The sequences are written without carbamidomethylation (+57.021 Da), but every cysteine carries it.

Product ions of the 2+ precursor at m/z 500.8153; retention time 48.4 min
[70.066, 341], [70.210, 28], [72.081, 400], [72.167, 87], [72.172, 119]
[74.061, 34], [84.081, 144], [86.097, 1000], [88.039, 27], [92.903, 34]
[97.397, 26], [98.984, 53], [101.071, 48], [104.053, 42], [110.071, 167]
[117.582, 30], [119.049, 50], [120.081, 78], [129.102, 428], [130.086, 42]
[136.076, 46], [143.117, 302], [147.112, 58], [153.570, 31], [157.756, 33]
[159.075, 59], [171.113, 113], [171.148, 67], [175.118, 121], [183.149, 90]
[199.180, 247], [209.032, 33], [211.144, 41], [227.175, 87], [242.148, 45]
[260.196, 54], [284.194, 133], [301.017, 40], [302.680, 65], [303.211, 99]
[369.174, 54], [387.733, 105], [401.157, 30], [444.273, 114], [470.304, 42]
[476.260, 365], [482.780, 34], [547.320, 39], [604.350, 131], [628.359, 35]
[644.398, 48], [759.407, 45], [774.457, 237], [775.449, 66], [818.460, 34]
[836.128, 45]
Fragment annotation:
175.118,y1
476.260,y4
604.350,y5
302.680,y5++
774.457,y7
387.733,y7++
444.273,y8++
227.175,b2
284.194,b3
199.180,a2
143.117,int. LG-CO
171.113,int. LG
70.066,P immonium
84.081,K-NH3 immonium
86.097,L/I immonium
120.081,F immonium
Possible peptides:
1. LLGIKPFGR	0.99
Calculated monoisotopic mass: 999.6229 Da; Share of listed intensity explained: 56%; Bond coverage: 6 of 8; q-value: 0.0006; Source protein: Pyruvate dehydrogenase E1 component (pdhA, A0A0K2GIK6); Neutral mass: 999.616 Da; Stretches of unproven order: P6-G8

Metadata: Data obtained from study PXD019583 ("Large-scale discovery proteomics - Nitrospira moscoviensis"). The material is from Nitrospira moscoviensis. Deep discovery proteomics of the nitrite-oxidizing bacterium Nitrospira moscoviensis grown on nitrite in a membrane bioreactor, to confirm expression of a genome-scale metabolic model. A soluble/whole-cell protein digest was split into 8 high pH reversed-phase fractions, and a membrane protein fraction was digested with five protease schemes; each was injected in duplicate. The sample: run type: fraction series; strain: M-1; genome: NZ_CP011801.1; material: cells; medium: NOB mineral salts medium with nitrite; setting: membrane bioreactor, steady state; extract: soluble protein fraction, high pH reversed-phase fractionated; fraction: high pH fraction 8. Protein digestion was performed with trypsin. Recorded on Q Exactive.